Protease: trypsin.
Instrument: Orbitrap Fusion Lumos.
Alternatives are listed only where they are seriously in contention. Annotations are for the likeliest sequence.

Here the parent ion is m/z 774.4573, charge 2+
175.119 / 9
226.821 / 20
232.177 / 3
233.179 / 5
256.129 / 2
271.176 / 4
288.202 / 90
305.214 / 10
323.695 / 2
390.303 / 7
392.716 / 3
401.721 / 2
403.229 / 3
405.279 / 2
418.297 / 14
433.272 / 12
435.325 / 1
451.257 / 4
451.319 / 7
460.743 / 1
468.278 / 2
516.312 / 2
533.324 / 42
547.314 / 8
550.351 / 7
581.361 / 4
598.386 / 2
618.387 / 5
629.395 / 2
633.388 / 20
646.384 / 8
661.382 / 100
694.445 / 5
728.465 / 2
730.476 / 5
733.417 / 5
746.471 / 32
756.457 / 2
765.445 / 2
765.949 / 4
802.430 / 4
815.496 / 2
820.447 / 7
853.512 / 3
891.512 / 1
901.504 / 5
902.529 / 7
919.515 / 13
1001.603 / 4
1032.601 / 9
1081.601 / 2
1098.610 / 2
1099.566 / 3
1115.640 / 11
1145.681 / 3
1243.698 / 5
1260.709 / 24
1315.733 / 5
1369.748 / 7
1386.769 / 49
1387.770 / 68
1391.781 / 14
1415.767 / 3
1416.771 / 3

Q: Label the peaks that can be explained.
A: 175.119 = y1; 271.176 = y2-17; 288.202 = y2; 305.214 = tag ion; 403.229 = y3; 405.279 = a1; 433.272 = b1; 516.312 = y4; 547.314 = b2; 618.387 = a3; 629.395 = y5; 646.384 = b3; 728.465 = y6; 733.417 = b4; 765.445 = parent-18^2; 765.949 = parent-17^2; 802.430 = b5-18; 815.496 = y7; 820.447 = b5; 901.504 = b6-18; 902.529 = y8; 919.515 = b6; 1001.603 = y9; 1032.601 = b7; 1098.610 = y10-17; 1115.640 = y10; 1145.681 = b8; 1260.709 = b9

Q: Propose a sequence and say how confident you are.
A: {"[+304.2071]-QNVSSVIIDLR": 0.99}

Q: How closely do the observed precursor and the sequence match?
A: The theoretical m/z is 774.4574, which gives an error of -0.2 ppm.

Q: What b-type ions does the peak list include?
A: b1, b2, b3, b4, b5, b6, b7, b8 and b9.

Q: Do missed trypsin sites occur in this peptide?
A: None were missed.